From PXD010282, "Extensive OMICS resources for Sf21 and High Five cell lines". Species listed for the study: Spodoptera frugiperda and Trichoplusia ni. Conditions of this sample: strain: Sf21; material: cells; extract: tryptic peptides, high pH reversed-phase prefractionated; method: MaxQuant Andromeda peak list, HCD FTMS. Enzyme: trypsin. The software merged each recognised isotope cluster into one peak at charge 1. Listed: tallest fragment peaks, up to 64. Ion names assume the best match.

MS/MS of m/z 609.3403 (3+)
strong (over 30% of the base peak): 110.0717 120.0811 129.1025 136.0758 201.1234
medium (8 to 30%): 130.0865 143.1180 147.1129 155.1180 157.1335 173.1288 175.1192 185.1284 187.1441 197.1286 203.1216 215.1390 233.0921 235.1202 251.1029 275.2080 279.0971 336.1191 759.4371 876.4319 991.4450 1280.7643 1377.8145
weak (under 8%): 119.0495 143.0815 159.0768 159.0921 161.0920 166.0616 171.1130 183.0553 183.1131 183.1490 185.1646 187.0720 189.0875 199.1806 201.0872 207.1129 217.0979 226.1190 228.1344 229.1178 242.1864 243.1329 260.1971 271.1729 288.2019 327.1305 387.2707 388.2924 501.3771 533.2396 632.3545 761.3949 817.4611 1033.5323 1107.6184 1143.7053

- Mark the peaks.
  110.0717 H immonium, 129.1025 y(1)-H2O, 130.0865 y(1)-NH3, 136.0758 Y immonium, 147.1129 y(1), 251.1029 a(2), 275.2080 y(2), 279.0971 b(2), 336.1191 b(3), 388.2924 y(3), 501.3771 y(4), 1143.7053 y(10), 1280.7643 y(11), 1377.8145 y(12)

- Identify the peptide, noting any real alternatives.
  YDGLPHESLALEILKK
Confidence in the match: 99%

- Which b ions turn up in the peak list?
  b2 and b3.

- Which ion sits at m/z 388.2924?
  It is y(3) at m/z 388.2924: the last 3 residues (LKK), charge 1+.